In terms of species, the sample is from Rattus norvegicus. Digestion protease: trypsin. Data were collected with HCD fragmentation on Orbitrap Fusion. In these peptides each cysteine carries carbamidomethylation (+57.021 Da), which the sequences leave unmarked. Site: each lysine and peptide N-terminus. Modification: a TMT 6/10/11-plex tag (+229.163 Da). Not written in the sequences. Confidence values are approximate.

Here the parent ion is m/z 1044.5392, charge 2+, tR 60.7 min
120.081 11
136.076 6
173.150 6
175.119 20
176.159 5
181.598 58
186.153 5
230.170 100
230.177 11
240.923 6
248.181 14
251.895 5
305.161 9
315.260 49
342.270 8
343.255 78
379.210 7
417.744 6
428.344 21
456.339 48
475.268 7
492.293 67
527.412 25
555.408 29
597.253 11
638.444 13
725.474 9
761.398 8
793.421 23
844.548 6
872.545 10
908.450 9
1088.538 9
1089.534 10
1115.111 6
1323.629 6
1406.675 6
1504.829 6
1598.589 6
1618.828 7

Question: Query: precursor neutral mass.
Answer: Multiplying (m/z − 1.00728) by 2 gives a neutral mass of 2087.064 Da.

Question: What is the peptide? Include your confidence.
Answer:
1. IIVM[+15.9949]SFPM[+15.9949]DSVDIGFR | firm

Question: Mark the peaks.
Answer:
* 120.08 = F immonium
* 175.12 = y(1)+
* 230.17 = whole tag
* 305.16 = y(2)-NH3+
* 315.26 = a(1)+
* 343.26 = b(1)+
* 379.21 = y(3)+
* 428.34 = a(2)+
* 456.34 = b(2)+
* 475.27 = y(4)-NH3+
* 492.29 = y(4)+
* 527.41 = a(3)+
* 555.41 = b(3)+
* 638.44 = b(4)-CH4SO+
* 725.47 = b(5)-CH4SO+
* 793.42 = y(7)+
* 872.55 = b(6)-CH4SO+
* 908.45 = y(8)+
* 1088.54 = y(10)-CH4SO+
* 1089.53 = y(10)-CH4SO+ isotope